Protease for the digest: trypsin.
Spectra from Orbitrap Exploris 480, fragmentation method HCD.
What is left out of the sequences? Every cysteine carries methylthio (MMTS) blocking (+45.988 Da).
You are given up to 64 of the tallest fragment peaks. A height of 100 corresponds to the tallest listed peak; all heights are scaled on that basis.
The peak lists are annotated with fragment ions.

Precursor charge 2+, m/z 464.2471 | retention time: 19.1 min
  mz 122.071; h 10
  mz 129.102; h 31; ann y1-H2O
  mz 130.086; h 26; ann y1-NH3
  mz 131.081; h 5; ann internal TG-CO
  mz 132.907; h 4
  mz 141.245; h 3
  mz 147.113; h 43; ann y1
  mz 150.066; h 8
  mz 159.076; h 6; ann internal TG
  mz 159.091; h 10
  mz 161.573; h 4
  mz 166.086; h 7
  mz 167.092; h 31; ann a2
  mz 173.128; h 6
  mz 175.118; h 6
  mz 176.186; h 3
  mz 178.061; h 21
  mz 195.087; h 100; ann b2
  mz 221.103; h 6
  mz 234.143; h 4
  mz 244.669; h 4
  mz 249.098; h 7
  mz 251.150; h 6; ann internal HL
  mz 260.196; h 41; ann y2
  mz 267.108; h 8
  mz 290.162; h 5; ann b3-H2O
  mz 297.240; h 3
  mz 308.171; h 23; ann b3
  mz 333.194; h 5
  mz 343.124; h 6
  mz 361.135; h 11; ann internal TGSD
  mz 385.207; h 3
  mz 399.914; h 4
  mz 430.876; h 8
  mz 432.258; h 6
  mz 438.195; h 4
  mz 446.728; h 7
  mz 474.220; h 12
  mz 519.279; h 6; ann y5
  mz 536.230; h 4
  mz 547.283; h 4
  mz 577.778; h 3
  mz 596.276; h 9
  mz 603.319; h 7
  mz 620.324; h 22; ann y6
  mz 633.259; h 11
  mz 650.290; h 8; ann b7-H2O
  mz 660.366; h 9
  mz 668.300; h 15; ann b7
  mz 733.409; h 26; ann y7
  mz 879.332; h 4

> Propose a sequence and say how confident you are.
{"GHLTGSDIK": 0.99}

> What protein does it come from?
Lipoxygenase (AXG93_1847s1470, A0A176VGX1), residues 337 to 345.

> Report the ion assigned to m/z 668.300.
mz=668.300; ion=b7; description=the first 7 residues (GHLTGSD), charge 1+